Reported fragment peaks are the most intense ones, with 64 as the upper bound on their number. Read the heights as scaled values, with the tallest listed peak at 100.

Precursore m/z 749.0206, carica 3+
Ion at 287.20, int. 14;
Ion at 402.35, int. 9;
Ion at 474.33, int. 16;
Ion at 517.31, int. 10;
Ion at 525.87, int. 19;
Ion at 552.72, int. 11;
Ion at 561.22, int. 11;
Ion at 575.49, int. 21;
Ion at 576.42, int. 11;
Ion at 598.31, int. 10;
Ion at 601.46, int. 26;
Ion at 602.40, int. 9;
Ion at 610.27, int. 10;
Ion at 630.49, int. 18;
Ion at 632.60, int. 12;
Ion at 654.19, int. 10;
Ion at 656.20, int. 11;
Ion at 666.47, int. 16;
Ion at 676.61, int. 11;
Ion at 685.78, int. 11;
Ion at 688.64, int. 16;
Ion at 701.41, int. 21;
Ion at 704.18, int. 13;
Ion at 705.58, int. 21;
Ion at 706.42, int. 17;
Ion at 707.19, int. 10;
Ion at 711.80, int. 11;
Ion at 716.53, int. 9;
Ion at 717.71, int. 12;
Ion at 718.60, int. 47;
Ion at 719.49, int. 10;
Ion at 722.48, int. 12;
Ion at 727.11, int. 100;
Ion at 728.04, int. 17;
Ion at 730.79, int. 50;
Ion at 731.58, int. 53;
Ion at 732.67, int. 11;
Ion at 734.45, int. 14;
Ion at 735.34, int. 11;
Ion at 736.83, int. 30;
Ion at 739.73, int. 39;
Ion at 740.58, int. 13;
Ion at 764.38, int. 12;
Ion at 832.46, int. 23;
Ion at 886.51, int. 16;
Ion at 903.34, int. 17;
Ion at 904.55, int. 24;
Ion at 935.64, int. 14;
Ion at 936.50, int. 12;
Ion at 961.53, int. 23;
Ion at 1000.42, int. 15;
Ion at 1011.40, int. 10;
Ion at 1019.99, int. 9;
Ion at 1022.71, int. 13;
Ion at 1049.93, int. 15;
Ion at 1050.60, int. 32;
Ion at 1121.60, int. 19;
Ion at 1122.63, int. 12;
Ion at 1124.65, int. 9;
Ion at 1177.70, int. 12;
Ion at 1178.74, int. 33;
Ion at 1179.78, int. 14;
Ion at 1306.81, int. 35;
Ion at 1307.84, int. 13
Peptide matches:
- [+57.0215]-RC[+57.0215]LNYGNDAYEMALDRVK 0.80
Precursor neutral mass: 2244.040 Da
Annotated peaks:
402.35 → y3
517.31 → y4
525.87 → b8++
561.22 → b9++
598.31 → y10++
601.46 → b4
602.40 → b4 isotope
630.49 → y5
656.20 → y11++
701.41 → y6
764.38 → b5
832.46 → y7
935.64 → b7
961.53 → y8
1000.42 → b16++
1049.93 → b17++
1121.60 → b9
1122.63 → b9 isotope
1124.65 → y9

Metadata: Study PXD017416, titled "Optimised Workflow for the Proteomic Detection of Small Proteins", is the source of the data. The sample was taken from Bacillus subtilis subsp. subtilis str. 168. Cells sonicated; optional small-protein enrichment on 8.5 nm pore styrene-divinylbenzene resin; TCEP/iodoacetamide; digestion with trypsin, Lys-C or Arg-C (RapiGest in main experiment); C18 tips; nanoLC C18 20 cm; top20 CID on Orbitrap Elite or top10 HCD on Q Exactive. Sample details: strain: 168 trp+; material: cells; extract: Lys-C digest; method: LTQ Orbitrap Elite, CID. Proteolytic enzyme: trypsin. MS/MS fragmentation: CID. Expect fragment mass errors of up to 0.5 m/z.